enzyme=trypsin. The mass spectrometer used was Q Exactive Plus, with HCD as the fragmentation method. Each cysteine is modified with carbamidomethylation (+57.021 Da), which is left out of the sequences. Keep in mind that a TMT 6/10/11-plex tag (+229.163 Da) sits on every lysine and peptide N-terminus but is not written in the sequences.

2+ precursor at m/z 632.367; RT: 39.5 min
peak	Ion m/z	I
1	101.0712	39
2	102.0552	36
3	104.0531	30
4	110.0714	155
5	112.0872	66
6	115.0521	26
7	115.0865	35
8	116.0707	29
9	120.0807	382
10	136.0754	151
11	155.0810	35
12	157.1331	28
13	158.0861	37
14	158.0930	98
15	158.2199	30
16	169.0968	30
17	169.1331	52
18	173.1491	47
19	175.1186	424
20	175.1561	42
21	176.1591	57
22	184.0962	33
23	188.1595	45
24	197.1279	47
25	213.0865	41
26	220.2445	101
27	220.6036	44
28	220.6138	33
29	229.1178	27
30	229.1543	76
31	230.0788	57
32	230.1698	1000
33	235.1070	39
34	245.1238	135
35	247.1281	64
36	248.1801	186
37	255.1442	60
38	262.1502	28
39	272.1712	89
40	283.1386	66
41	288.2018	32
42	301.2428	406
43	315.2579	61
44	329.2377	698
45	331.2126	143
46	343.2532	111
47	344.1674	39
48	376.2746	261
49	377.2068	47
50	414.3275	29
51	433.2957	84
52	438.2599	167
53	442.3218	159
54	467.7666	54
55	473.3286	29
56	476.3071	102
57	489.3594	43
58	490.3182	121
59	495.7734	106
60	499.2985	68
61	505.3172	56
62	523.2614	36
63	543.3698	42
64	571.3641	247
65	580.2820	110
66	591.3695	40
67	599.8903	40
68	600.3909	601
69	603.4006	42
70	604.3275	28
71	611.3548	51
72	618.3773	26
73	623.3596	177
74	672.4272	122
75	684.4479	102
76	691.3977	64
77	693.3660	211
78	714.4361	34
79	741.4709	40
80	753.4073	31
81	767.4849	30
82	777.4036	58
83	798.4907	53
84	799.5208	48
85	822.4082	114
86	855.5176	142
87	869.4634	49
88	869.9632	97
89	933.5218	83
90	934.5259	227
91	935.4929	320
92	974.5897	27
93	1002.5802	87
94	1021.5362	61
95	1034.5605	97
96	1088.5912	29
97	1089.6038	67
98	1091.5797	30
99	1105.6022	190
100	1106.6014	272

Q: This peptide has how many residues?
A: 10 residues.

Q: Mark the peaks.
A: 175.1186 is y1, 262.1502 is y2, 523.2614 is y5, 580.2820 is y6, 693.3660 is y7, 822.4082 is y8, 935.4929 is y9, 329.2377 is b1, 442.3218 is b2, 571.3641 is b3, 684.4479 is b4, 741.4709 is b5, 798.4907 is b6, 855.5176 is b7, 1002.5802 is b8, 1089.6038 is b9, 158.0930 is y1-NH3, 245.1238 is y2-NH3, 301.2428 is a1, 414.3275 is a2, 543.3698 is a3, 974.5897 is a8, 623.3596 is precursor-H2O++, 102.0552 is E immonium, 112.0872 is R-NH3 immonium, 120.0807 is F immonium, 230.1698 is tag ion

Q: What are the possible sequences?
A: VLEIGGGFSR (prob. 99%)

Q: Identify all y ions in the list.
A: y1, y2, y5, y6, y7, y8 and y9.